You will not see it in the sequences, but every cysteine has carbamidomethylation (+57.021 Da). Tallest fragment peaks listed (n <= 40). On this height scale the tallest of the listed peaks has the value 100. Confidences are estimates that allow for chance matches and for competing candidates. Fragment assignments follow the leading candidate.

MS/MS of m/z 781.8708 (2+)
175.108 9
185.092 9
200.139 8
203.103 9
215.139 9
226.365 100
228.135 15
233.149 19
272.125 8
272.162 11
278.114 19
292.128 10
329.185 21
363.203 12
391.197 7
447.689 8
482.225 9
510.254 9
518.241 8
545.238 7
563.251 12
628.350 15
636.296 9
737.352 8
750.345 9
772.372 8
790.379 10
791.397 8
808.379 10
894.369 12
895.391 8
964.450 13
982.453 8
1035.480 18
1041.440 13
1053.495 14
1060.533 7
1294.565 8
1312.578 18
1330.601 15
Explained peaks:
m/z 233.15: y2 +LT
m/z 510.25: y5 +YGG
m/z 203.10: b2 +TT
m/z 808.38: b9
m/z 982.45: b11 +SS
m/z 1053.50: b12 +A
m/z 1330.60: b15 +YGG
m/z 215.14: y2-H2O
m/z 272.16: y3-H2O
m/z 329.19: y4-H2O
m/z 737.35: y8-H2O
m/z 185.09: b2-H2O
m/z 272.13: b3-H2O
m/z 563.25: b6-H2O
m/z 790.38: b9-H2O
m/z 964.45: b11-H2O
m/z 1035.48: b12-H2O
m/z 1312.58: b15-H2O
m/z 175.11: a2
m/z 228.14: internal GGL
m/z 278.11: internal YGG
m/z 292.13: internal GYA
m/z 391.20: internal YGGL
Leading candidate: TTSGYAGGLSSAYGGLT (high)
PTMs: none
Chemical formula: C67H103N17O26
Error: +0.7 ppm
Intensity explained: 53%
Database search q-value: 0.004
Measured neutral mass: 1561.727 Da
Order taken from the database: S3-L9, Y13-G15, L16-T17

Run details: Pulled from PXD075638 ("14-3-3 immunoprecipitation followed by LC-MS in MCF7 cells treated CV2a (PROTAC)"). The sample analysed here came from Homo sapiens. Sample conditions: strain: MCF7; material: cells; extract: pan-14-3-3 immunoprecipitation. Proteolysis: trypsin. Instrument and fragmentation method: Orbitrap Exploris 480, HCD.